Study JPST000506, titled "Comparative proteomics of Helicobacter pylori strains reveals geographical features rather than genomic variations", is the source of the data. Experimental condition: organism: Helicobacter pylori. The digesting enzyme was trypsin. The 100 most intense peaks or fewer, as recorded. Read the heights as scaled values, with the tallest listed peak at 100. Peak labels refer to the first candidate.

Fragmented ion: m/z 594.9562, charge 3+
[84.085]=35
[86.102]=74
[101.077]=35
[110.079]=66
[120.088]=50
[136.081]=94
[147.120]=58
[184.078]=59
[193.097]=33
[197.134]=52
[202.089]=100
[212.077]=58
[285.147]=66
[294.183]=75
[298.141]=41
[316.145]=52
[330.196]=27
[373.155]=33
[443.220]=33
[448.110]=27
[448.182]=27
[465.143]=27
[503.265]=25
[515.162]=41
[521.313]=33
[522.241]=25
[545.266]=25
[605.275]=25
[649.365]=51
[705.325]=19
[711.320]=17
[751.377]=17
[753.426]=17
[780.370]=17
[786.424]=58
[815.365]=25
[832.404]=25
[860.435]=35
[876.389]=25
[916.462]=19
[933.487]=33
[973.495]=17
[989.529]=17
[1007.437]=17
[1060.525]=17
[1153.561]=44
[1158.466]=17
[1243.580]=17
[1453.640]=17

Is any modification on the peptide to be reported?
Modifications to report: none.

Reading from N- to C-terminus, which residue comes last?
Lysine, i.e. K.

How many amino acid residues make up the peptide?
A total of 15 residues.

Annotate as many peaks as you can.
y2 +FK 294.183; y4 +NI 521.313; y5 +Q 649.365; y6 +H 786.424; y7 +F 933.487; y9 +GY 1153.561; b2 +SN 202.089; y7-NH3 916.462; b2-H2O 184.078; internal QNIF 503.265

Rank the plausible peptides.
- SNNNSIGYFHQNIFK (confident)

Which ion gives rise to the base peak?
The peak at m/z 202.089 belongs to b2, i.e. the first 2 residues (SN), charge 1+.

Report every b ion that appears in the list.
b2.

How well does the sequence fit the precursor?
We calculate m/z 594.9568, so the error is -1.0 ppm.

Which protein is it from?
Restriction endonuclease (B0X41_02130, A0AB36KDR6, Helicobacter pylori), residues 74 to 88; the same sequence is also encoded elsewhere (other genes: 1).